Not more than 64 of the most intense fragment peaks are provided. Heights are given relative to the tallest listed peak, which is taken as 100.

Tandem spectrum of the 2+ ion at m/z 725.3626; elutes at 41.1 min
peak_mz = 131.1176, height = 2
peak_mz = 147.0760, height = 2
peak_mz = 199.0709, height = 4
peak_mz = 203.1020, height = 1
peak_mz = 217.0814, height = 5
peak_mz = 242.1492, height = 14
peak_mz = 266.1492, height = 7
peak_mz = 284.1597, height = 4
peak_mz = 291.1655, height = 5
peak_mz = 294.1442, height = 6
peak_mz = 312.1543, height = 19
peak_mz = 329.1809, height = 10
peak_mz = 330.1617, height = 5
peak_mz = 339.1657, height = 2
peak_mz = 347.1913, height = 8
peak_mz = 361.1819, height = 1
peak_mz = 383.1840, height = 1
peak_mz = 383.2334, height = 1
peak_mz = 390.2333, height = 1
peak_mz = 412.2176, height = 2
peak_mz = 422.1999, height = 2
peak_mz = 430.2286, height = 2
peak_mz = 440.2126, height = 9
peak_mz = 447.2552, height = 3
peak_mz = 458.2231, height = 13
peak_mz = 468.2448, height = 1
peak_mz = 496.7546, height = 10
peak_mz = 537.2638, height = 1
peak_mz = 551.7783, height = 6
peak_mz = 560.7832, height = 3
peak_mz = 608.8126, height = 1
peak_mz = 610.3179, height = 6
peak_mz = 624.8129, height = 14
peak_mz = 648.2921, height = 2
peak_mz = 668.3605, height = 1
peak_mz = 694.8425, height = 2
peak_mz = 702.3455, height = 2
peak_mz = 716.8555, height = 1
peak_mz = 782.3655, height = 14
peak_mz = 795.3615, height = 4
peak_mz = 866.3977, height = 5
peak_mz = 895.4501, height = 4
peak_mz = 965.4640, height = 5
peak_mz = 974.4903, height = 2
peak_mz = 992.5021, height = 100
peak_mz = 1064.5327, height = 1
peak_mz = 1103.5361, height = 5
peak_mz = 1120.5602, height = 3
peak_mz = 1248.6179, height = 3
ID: ESLQPLGDYGVGSK
Match confidence: firm, 99%
Could also be: none close
Precursor error: -2.8 ppm; Bond coverage: 9 of 13; From protein: C-Jun-amino-terminal kinase-interacting protein 3 (MAPK8IP3, Q9UPT6); Protein positions: 290-303; Observed mass: 1448.711 Da
Peak assignments: 291.1655 y3, 390.2333 y4, 447.2552 y5, 610.3179 y6, 782.3655 y8, 895.4501 y9, 992.5021 y10, 496.7546 y10 2+, 1120.5602 y11, 560.7832 y11 2+, 217.0814 b2, 330.1617 b3, 458.2231 b4, 668.3605 b6, 430.2286 y5-NH3, 974.4903 y10-H2O, 1103.5361 y11-NH3, 551.7783 y11-H2O 2+, 608.8126 y12-NH3 2+, 199.0709 b2-H2O, 312.1543 b3-H2O, 440.2126 b4-H2O, 537.2638 b5-H2O, 716.8555 p-NH3 2+, 242.1492 internal LQ, 329.1809 internal SLQ

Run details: The sample originates from Homo sapiens. These are HCD spectra.